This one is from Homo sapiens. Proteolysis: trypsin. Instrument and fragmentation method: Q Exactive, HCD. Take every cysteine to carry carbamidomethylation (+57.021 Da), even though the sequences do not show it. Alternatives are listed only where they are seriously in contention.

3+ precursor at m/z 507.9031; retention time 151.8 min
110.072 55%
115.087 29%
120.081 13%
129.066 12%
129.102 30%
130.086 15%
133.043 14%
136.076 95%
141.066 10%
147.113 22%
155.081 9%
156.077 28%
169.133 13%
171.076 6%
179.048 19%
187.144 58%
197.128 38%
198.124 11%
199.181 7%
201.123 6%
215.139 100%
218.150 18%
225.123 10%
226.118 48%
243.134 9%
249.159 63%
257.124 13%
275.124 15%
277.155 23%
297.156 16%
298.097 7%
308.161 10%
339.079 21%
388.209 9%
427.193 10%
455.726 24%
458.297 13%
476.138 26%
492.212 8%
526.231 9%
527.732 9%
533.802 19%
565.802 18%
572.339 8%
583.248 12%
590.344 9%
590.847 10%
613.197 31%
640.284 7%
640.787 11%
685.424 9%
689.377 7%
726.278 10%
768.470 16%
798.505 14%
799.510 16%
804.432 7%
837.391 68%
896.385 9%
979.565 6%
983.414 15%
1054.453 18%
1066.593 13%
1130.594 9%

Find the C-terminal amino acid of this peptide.
C, cysteine.

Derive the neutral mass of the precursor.
(m/z − 1.00728) × 3 = 1520.687 Da.

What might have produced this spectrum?
ELPQASGLLHHCC [very high]

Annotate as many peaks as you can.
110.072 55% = imm(H)
115.087 29% = unassigned
120.081 13% = unassigned
129.066 12% = unassigned
129.102 30% = unassigned
130.086 15% = unassigned
133.043 14% = imm(C(cam))
136.076 95% = unassigned
141.066 10% = unassigned
147.113 22% = unassigned
155.081 9% = unassigned
156.077 28% = unassigned
169.133 13% = unassigned
171.076 6% = unassigned
179.048 19% = y1
187.144 58% = unassigned
197.128 38% = unassigned
198.124 11% = unassigned
199.181 7% = unassigned
201.123 6% = unassigned
215.139 100% = a2
218.150 18% = unassigned
225.123 10% = b2-H2O
226.118 48% = unassigned
243.134 9% = b2
249.159 63% = unassigned
257.124 13% = unassigned
275.124 15% = unassigned
277.155 23% = unassigned
297.156 16% = internal PQA
298.097 7% = unassigned
308.161 10% = unassigned
339.079 21% = y2
388.209 9% = internal LHH
427.193 10% = y11³⁺
455.726 24% = unassigned
458.297 13% = unassigned
476.138 26% = y3
492.212 8% = y8²⁺
526.231 9% = unassigned
527.732 9% = y9²⁺
533.802 19% = unassigned
565.802 18% = unassigned
572.339 8% = unassigned
583.248 12% = y10-NH3²⁺
590.344 9% = unassigned
590.847 10% = unassigned
613.197 31% = y4
640.284 7% = y11²⁺
640.787 11% = y11²⁺ 13C
685.424 9% = unassigned
689.377 7% = unassigned
726.278 10% = y5
768.470 16% = unassigned
798.505 14% = unassigned
799.510 16% = unassigned
804.432 7% = unassigned
837.391 68% = unassigned
896.385 9% = y7
979.565 6% = unassigned
983.414 15% = y8
1054.453 18% = y9
1066.593 13% = unassigned
1130.594 9% = unassigned